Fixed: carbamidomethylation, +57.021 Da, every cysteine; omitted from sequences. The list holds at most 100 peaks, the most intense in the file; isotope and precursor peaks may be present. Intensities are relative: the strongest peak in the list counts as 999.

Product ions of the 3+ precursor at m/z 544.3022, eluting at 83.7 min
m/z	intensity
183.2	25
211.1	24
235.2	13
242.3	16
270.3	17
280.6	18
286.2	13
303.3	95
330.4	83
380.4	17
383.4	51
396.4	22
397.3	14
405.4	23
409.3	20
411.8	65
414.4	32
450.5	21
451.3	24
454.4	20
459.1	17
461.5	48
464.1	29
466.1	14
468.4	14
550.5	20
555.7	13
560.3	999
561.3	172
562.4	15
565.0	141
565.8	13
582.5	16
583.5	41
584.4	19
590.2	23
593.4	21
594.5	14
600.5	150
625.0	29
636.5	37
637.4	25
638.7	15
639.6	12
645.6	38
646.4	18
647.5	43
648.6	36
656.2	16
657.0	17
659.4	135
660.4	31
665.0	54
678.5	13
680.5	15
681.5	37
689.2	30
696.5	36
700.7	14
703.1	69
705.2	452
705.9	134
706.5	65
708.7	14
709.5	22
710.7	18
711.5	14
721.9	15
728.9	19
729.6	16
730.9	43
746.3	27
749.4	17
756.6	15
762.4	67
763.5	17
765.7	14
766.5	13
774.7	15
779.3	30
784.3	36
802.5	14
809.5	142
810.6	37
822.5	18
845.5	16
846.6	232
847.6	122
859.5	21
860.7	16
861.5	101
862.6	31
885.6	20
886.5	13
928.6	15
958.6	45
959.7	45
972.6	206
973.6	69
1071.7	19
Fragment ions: y(2) at 303.3, y(5) at 560.3, y(6) at 659.4, y(6)++ at 330.4, y(7)++ at 411.8, y(11)++ at 625.0, y(12)++ at 703.1, b(3) at 383.4, b(5) at 593.4, b(7) at 809.5, b(7)++ at 405.4, b(8) at 972.6, b(10)++ at 565.0, b(11)++ at 600.5, b(12)++ at 665.0, y(5) iso1 at 561.3, y(6) iso1 at 660.4, b(7) iso1 at 810.6, b(8) iso1 at 973.6
Suggested sequence: IIRPLSEYVGAEQR
Match confidence: 0.99
Theoretical neutral mass: 1629.8839 Da | Precursor error: +0.6 ppm | Explained intensity: 48% | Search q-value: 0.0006 | Protein: Citrate synthase (B9G79_06715, A0A1Z3N722)

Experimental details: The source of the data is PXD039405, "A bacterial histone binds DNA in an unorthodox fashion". Experimental condition: organism: Bdellovibrio bacteriovorus; material: cells; extract: sucrose gradient top fraction (soluble cytosolic proteins); method: LTQ Orbitrap Velos, CID, 120 min stepped gradient. Digestion: trypsin. Tandem mass spectra were obtained by CID. Fragment tolerance: 0.5 m/z.